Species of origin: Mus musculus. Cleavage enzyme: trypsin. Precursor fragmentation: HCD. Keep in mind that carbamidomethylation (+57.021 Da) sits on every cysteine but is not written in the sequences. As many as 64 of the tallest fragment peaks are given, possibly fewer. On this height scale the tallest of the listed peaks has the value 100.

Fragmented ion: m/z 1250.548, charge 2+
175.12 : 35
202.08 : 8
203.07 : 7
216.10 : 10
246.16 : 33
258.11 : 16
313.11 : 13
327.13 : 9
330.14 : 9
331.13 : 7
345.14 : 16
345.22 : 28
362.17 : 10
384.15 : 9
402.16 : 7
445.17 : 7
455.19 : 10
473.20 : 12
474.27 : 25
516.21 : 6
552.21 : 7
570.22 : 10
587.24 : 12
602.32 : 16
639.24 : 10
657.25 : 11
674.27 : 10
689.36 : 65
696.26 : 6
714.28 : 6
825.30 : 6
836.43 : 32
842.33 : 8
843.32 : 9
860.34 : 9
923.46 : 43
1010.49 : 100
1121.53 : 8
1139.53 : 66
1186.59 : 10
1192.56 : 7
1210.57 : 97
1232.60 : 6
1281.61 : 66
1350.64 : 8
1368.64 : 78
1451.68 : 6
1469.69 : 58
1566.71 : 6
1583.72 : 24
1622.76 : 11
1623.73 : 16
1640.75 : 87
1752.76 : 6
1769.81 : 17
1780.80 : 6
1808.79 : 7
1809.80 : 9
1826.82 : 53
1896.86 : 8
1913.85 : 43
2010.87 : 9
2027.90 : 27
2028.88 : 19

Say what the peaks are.
175.12: y1 +R; 246.16: y2 +A; 345.22: y3 +V; 474.27: y4 +E; 602.32: y5 +Q; 689.36: y6 +S; 836.43: y7 +F; 923.46: y8 +S; 1010.49: y9 +S; 1139.53: y10 +E; 1210.57: y11 +A; 1281.61: y12 +A; 1368.64: y13 +S; 1469.69: y14 +T; 1583.72: y15 +N; 1640.75: y16 +G; 1769.81: y17 +E; 1826.82: y18 +G; 1913.85: y19 +S; 2027.90: y20 +N; 258.11: b3 +AAD; 345.14: b4 +S; 473.20: b5 +Q; 587.24: b6 +N; 674.27: b7 +S; 860.34: b9 +GE; 1121.53: y10-H2O; 1192.56: y11-H2O; 1350.64: y13-H2O; 1451.68: y14-H2O; 1566.71: y15-NH3; 1622.76: y16-H2O; 1623.73: y16-NH3; 1752.76: y17-NH3; 1809.80: y18-NH3; 2010.87: y20-NH3; 327.13: b4-H2O; 455.19: b5-H2O; 570.22: b6-NH3; 657.25: b7-NH3; 714.28: b8-NH3; 842.33: b9-H2O; 843.32: b9-NH3; 202.08: int(NS); 203.07: int(DS); 216.10: int(SQ); 313.11: int(DSQ-H2O); 330.14: int(SQN); 331.13: int(DSQ); 402.16: int(ADSQ); 445.17: int(DSQN)

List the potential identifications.
AADSQNSGEGNTSAAESSFSQEVAR
Match confidence: 99%
Other possibilities: -

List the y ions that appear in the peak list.
y1, y2, y3, y4, y5, y6, y7, y8, y9, y10, y11, y12, y13, y14, y15, y16, y17, y18, y19 and y20.

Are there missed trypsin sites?
None were missed.

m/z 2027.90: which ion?
m/z 2027.90 is labelled y20, which refers to the last 20 residues (NSGEGNTSAAESSFSQEVAR), charge 1+.